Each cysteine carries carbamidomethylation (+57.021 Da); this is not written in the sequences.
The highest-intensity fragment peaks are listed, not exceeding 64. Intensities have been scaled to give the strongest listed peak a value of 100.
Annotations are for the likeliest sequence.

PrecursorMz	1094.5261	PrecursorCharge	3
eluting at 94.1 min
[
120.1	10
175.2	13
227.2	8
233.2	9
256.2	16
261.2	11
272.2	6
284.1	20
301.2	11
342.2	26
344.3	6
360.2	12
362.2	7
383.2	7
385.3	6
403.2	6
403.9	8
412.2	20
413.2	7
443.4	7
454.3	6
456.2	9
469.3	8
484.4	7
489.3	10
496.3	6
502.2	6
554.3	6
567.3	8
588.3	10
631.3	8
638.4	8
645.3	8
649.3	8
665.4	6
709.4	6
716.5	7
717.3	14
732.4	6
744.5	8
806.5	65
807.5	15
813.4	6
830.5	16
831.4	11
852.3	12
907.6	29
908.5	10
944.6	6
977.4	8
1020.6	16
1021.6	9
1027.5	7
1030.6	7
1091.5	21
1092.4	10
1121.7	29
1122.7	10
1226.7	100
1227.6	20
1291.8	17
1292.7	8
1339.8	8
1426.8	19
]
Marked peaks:
175.2: y1 +R
496.3: y4 +AHI
567.3: y5 +A
284.1: y5++
638.4: y6 +A
709.4: y7 +A
806.5: y8 +P
403.9: y8++
907.6: y9 +T
454.3: y9++
1020.6: y10 +L
1121.7: y11 +T
1291.8: y13 +GL
852.3: y16++ +PWQ
1226.7: y22++
977.4: b8
489.3: b8++
1091.5: b9 +N
362.2: a3
120.1: Imm-F
807.5: y8 M+1
908.5: y9 M+1
1021.6: y10 M+1
1092.4: b9 M+1
1122.7: y11 M+1
1292.7: y13 M+1
Proposed peptide: M[+15.9949]ELHSDTFNPEDFPWQGLTLTPAAAAHIR - 99%
Formula: C147H217N39O45S
Precursor error: -1.4 ppm
Explained intensity: 56%
Bond coverage: 14 of 28
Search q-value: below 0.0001
Order not shown by the fragments: M1-T7, P10-F13, P14-Q16, G17-L18, A26-I28

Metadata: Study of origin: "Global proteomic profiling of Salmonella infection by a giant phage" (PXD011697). The study asks whether mass spectrometry can characterise the proteome of the giant Salmonella phage SPN3US during liquid infection of Salmonella Typhimurium. Cultures were infected with phage or mock-infected with buffer and sampled at several time points after infection. Whole-cell proteins were separated by SDS-PAGE and each lane was cut into slices for LC-MS/MS. The sample: organism: Salmonella enterica serovar Typhimurium; material: cells; medium: M9CA medium with glucose. The protease here was trypsin. Spectra were acquired on Orbitrap Fusion Lumos. Fragment tolerance: 0.5 m/z.